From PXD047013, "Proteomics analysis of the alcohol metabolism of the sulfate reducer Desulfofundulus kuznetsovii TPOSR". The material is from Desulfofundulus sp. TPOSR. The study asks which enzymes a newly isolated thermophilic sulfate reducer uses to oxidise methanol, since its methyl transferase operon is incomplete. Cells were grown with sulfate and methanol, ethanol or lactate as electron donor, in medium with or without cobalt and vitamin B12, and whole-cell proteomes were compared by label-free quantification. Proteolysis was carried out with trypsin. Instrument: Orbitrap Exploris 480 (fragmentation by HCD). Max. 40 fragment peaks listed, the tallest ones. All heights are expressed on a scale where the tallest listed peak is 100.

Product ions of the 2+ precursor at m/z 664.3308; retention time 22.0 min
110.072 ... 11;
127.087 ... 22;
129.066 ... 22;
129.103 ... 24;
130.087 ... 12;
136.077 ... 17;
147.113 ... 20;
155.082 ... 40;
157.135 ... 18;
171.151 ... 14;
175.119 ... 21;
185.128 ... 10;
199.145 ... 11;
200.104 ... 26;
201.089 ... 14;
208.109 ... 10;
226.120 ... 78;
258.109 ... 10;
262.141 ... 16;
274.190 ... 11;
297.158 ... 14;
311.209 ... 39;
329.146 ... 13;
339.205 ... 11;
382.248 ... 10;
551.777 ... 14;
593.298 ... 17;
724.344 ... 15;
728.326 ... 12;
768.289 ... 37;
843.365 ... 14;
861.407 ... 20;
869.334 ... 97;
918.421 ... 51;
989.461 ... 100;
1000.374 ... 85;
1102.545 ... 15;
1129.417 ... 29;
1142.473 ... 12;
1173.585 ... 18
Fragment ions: y1 +K = 147.11; y2 +D = 262.14; y5 +SML = 593.30; y6 +M = 724.34; y7 +H = 861.41; y8 +G = 918.42; y9 +A = 989.46; y10 +I = 1102.55; y10 2+ = 551.78; y11 +A = 1173.59; b2 +GP = 155.08; b3 +A = 226.12; b4 +I = 339.21; y1-H2O = 129.10; y1-NH3 = 130.09; b3-H2O = 208.11; a2 = 127.09; a4 = 311.21; int AG = 129.07; int AI-CO = 157.14; int AI = 185.13; Imm-H = 110.07
Best candidate: GPAIAGHMSMLDK (0.99)
Molecular formula: C56H94N16O17S2; Theoretical neutral mass: 1326.6424 Da; Mass error: +3.5 ppm; Cleavages seen: 9 of 12; Protein match: 4Fe-4S dicluster domain-containing protein (SAMN02745219_03545, A0A1M6MWH4); Neutral mass: 1326.647 Da